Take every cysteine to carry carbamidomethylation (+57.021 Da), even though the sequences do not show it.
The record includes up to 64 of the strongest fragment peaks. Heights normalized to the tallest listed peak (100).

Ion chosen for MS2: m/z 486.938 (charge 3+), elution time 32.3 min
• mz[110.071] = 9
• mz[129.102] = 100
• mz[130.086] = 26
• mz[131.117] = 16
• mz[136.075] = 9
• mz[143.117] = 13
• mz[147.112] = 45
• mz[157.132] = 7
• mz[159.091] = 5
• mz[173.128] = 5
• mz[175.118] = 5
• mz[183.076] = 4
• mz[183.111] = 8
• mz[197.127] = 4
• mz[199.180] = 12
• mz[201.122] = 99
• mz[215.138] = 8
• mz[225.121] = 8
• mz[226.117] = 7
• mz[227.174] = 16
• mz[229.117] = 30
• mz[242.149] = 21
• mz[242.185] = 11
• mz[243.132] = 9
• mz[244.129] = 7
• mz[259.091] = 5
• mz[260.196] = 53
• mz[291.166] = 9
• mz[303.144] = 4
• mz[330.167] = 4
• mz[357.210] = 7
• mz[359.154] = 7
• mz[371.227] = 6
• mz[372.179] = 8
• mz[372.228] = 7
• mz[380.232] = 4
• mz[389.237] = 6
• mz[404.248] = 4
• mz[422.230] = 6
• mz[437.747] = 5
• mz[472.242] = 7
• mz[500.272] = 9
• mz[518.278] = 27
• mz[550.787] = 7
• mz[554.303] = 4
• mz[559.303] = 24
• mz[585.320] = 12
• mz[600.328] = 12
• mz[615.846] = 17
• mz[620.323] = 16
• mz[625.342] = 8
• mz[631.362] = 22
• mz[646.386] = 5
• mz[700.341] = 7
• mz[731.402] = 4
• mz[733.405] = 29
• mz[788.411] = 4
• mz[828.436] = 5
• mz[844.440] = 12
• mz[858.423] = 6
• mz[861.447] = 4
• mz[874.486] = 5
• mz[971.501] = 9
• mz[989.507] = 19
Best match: DLIKDDKIEELK (very high)
Molecular formula: C64H111N15O23; Calculated mass: 1457.7977 Da; Cleavages seen: 10 of 11; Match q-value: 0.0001; Order taken from the database: D1-L2
Fragment assignments: 129.10 y1-H2O, 130.09 y1-NH3, 147.11 y1, 199.18 LI-CO internal, 201.12 a2, 215.14 IE-CO internal, 225.12 IE-H2O internal, 227.17 LI internal, 229.12 b2, 242.19 y2-H2O, 243.13 IE internal, 244.13 KD internal, 259.09 EE internal, 260.20 y2, 357.21 IKD internal, 359.15 KDD internal, 371.23 y3-H2O, 380.23 y6++, 389.24 y3, 437.75 y7++, 500.27 y4-H2O, 518.28 y4, 550.79 y9-NH3++, 559.30 y9++, 585.32 b5, 615.85 y10++, 631.36 y5, 700.34 b6, 828.44 b7, 874.49 y7, 971.50 y8-H2O, 989.51 y8

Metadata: The protease here was trypsin. Acquisition details: instrument Orbitrap Exploris 480, fragmentation HCD.